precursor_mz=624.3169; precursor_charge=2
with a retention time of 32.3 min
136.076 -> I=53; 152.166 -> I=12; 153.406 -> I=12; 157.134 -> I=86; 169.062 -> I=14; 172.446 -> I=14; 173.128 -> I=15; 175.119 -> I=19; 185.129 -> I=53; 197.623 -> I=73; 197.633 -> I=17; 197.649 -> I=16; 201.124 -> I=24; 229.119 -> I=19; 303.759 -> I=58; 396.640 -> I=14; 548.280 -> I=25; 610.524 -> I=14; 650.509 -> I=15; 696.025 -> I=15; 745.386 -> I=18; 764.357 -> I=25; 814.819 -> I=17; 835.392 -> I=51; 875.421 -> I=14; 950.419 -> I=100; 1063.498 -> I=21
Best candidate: ALIDASEANSTR
Match confidence: very strong
Precursor error: +3.1 ppm; Measured neutral mass: 1246.619 Da; Stretches of unproven order: A1-L2, S6-E7, A8-T11
Labelled peaks: 175.119 is y1+ +R, 548.280 is y5+, 764.357 is y7+ +SE, 835.392 is y8+ +A, 950.419 is y9+ +D, 1063.498 is y10+ +I, 185.129 is b2+ +AL, 157.134 is a2+, 201.124 is int ID-CO, 229.119 is int ID

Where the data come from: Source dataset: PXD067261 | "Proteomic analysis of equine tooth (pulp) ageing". Organism: Equus caballus. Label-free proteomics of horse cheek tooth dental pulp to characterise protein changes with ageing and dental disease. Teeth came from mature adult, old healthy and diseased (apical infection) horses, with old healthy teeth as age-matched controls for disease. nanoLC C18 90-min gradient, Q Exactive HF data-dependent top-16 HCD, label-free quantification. Experimental condition: material: dental pulp of cheek tooth; extract: guanidine hydrochloride extract. The peptides result from digestion with trypsin. These spectra were measured on Q Exactive HF.